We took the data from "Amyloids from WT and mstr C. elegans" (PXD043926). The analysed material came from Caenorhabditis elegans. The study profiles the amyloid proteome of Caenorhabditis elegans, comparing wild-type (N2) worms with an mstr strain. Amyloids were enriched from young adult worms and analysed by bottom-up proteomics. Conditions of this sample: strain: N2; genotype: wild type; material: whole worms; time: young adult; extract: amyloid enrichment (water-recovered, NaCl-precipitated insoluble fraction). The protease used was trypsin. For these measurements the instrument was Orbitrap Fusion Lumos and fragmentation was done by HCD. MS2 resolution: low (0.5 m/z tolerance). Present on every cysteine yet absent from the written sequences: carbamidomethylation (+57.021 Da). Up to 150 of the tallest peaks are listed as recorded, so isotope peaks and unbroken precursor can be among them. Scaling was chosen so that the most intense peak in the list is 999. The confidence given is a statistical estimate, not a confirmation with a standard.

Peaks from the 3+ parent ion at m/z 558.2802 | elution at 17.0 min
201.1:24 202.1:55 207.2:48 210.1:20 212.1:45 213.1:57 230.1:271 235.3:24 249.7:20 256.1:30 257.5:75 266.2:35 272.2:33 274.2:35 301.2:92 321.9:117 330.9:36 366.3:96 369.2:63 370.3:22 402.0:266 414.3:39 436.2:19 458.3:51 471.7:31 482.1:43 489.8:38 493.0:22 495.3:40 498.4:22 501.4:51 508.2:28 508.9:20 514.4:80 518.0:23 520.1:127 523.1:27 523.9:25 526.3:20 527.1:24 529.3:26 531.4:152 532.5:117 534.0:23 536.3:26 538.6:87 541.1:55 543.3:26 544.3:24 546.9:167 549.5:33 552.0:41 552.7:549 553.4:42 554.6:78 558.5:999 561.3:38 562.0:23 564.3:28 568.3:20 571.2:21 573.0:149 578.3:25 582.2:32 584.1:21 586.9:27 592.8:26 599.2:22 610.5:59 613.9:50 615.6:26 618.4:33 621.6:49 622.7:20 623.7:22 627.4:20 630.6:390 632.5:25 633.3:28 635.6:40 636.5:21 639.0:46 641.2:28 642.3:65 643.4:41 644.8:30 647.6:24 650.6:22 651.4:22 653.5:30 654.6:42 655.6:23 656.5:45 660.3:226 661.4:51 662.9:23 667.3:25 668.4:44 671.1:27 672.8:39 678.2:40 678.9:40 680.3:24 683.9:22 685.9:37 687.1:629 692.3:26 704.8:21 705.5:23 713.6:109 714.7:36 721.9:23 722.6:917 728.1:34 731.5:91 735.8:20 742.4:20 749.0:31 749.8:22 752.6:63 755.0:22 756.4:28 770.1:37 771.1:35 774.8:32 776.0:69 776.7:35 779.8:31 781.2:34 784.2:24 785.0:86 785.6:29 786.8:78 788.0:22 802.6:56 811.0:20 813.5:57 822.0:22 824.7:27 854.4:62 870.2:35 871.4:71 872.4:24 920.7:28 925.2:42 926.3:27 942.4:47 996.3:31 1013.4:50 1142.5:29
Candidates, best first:
- DNALDRADAAEEKVR	99%
Molecular formula: C67H113N23O27
Calculated mass: 1671.8176 Da
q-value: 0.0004
Protein: Tropomyosin isoforms a/b/d/f (lev-11, Q22866)
Residues: 16-30
Taxon: Caenorhabditis elegans
Measured neutral mass: 1671.819 Da
Stretches of unproven order: R6-A7, E12-K13, V14-R15
Assigned peaks: 230.1: b2, 274.2: y2, 301.2: b3, 366.3: y6^2, 402.0: y7^2, 520.1: y14^3, 529.3: b5, 531.4: y4, 552.7: precursor-H2O^3, 573.0: y10^2, 630.6: y11^2, 660.3: y5, 661.4: y5+i, 687.1: y12^2, 713.6: y13-H2O^2, 722.6: y13^2, 731.5: y6, 756.4: b7, 871.4: b8, 872.4: b8+i, 942.4: b9, 1013.4: b10, 1142.5: b11